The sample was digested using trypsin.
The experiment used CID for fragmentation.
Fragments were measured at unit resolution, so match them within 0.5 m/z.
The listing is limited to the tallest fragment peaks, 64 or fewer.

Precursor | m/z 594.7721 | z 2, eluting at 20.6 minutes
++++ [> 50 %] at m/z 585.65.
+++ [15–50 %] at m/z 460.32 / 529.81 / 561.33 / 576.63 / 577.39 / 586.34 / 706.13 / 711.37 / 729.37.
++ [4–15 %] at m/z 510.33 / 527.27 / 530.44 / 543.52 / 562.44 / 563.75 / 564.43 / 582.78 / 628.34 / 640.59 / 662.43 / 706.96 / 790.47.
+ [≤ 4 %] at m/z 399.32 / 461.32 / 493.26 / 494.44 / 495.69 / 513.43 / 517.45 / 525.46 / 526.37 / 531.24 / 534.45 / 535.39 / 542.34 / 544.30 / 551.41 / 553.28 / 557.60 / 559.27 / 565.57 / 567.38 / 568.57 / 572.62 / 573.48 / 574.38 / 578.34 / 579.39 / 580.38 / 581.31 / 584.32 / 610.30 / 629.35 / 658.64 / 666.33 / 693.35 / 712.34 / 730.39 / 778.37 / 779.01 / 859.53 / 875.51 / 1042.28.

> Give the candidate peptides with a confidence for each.
  (-17.03)-QSAEQTTPESK (0.99)

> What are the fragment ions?
585.65: parent-H2O(2+)
460.32: y4
711.37: b7-H2O
561.33: y5
729.37: b7
662.43: y6
628.34: b6
562.44: y5 iso1
527.27: b5
790.47: y7
510.33: b5-NH3
399.32: b4
610.30: b6-H2O
461.32: y4 iso1
629.35: b6 iso1
730.39: b7 iso1

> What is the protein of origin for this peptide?
Uncharacterized protein (CGI_10018996, K1RWS4), residues 212 to 222.

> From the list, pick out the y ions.
y4, y5, y6 and y7.